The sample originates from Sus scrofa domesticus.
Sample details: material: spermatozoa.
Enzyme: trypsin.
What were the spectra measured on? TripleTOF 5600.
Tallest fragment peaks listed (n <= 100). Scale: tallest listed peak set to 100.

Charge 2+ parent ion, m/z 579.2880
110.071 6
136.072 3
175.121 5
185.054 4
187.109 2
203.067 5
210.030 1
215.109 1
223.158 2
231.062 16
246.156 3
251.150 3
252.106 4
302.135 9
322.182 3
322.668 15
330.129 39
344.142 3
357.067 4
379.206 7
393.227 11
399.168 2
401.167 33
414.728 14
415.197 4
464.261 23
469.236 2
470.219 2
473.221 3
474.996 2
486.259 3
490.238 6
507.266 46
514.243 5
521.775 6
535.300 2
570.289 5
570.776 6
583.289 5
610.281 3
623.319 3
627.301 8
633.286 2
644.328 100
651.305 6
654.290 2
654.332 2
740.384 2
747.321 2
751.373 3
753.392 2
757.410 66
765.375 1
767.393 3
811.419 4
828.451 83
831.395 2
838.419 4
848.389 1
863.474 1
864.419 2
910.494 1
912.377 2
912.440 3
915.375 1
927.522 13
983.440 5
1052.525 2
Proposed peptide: DDVALHNFAR
How sure: 99%
Next best: -
Mods: none
Intensity explained: 87%
Backbone bonds with an ion: 9 of 9
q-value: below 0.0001
Residues whose order the peaks leave open: none
Fragment ions:
y(5) 644.328
y(7) 828.451
y(6) 757.410
y(4) 507.266
b(3) 330.129
b(4) 401.167
y(8)^2 464.261
b(2) 231.062
y(5)^2 322.668
y(7)^2 414.728
y(8) 927.522
y(3) 393.227
a(3) 302.135
y(5)-NH3 627.301
y(6)^2 379.206
y(4)-NH3 490.238
b(6) 651.305
imm H 110.071
precursor-NH3^2 570.776
y(9)^2 521.775
a(2) 203.067
precursor-H2O^2 570.289
b(9) 983.440
b(5) 514.243
y(1) 175.121
y(7)-NH3 811.419
internal-LH 251.150
a(5) 486.259
a(6) 623.319
y(2) 246.156
y(6)-NH3 740.384
internal-HNFA 470.219
b(6)-H2O 633.286
y(8)-NH3 910.494